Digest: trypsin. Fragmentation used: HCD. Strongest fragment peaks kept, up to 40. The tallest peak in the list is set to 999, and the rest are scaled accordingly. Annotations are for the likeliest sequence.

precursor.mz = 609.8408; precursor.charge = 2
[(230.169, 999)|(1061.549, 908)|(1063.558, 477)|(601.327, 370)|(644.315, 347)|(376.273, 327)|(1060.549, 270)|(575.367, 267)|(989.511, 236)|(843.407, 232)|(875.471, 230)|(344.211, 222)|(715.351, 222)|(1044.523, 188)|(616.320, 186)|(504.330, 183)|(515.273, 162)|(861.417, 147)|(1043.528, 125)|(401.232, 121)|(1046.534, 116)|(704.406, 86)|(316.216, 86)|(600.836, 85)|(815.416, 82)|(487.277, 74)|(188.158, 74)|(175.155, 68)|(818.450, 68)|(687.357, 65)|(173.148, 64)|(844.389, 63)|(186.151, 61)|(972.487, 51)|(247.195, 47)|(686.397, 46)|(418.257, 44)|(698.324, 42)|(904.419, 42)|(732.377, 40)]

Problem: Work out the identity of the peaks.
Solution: y1 376.273, y2 504.330, y3 575.367, y4 704.406, y5 818.450, y6 875.471, b1 344.211, b2 401.232, b3 515.273, b4 644.315, b5 715.351, b6 843.407, y4-H2O 686.397, b5-NH3 698.324, a1 316.216, a3 487.277, a4 616.320, a5 687.357, a6 815.416, precursor-H2O++ 600.836, precursor-NH3++ 601.327, tag ion 230.169

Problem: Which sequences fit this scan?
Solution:
* [TMT6plex]-NGNEAQK[TMT6plex] - 0.99

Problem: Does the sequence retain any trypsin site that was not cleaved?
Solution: There are none.